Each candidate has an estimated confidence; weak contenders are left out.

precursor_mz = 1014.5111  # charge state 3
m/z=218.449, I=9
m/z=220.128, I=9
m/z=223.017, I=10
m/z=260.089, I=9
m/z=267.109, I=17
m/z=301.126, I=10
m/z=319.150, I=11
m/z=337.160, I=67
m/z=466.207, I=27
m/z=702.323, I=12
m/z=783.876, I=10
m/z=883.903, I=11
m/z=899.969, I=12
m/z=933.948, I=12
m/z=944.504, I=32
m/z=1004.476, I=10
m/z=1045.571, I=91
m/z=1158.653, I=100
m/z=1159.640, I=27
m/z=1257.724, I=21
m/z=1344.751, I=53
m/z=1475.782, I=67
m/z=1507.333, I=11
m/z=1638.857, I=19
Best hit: AQHEAEVKELMHYMSVLTTVENNLVR
Estimated confidence: strong, 90%
Modified residues: none
Molecular formula: C131H213N37O42S2
Organism: Nitrososphaera viennensis
Residues the ladder does not order: A1-H3, A5-H12, T18-R26
Peaks accounted for:
267.109,internal HE
319.150,b3-H2O
337.160,b3
466.207,b4
783.876,b13^2
883.903,b15-H2O^2
1004.476,b9-H2O
1045.571,y9
1158.653,y10
1257.724,y11
1344.751,y12
1475.782,y13
1638.857,y14

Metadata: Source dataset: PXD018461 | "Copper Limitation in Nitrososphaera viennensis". The origin of the sample is Nitrososphaera viennensis EN76. Proteins were cut into peptides with trypsin. Source instrument: Q Exactive Plus. Processing: isotope clusters collapsed and converted to charge 1; other peaks left as measured.